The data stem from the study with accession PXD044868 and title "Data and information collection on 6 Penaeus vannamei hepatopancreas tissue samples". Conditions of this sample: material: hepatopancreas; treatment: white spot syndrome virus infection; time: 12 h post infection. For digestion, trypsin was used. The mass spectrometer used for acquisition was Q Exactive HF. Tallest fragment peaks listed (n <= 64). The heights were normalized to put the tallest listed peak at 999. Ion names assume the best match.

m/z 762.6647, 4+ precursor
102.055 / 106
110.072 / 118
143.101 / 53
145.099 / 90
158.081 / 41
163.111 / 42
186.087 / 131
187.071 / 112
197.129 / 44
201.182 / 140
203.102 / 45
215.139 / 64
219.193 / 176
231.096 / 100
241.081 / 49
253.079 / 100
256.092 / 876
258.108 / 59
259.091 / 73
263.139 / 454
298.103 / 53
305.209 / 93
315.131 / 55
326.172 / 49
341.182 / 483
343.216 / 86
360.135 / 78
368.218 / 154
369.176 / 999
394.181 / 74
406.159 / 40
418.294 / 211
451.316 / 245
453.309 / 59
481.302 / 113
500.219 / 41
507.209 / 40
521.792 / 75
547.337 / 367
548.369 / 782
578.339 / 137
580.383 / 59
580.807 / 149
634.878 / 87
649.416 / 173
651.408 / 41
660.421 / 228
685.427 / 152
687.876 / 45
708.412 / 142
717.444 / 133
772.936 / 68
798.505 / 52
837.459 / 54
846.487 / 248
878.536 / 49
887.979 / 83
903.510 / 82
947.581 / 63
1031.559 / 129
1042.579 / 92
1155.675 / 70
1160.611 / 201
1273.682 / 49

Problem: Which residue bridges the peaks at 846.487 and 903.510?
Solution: Gap of 57.023 observed, consistent with residue mass 57.021 for glycine (G).

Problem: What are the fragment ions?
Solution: 102.055 -> immonium E, 110.072 -> immonium H, 186.087 -> internal GQ, 187.071 -> internal GE, 197.129 -> internal LT-H2O, 203.102 -> internal TE-CO, 215.139 -> internal LT, 231.096 -> internal TE, 241.081 -> internal EE-H2O, 258.108 -> internal QE, 259.091 -> internal EE, 315.131 -> internal EGQ, 343.216 -> y3++, 406.159 -> internal EEF, 418.294 -> b1, 451.316 -> y1, 507.209 -> internal TEEF, 521.792 -> y6++, 547.337 -> b2, 548.369 -> y2, 578.339 -> y7++, 634.878 -> y8++, 660.421 -> b3, 685.427 -> y3, 708.412 -> y9++, 717.444 -> b4, 772.936 -> y10++, 798.505 -> y4, 837.459 -> y11++, 846.487 -> b5, 887.979 -> y12++, 903.510 -> b6, 1031.559 -> b7, 1042.579 -> y6, 1155.675 -> y7, 1160.611 -> b8, 1273.682 -> b9

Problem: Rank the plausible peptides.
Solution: (itraq8)-LEIGEGQELTEEFLLDEIHPK(itraq8) (confidence 99%)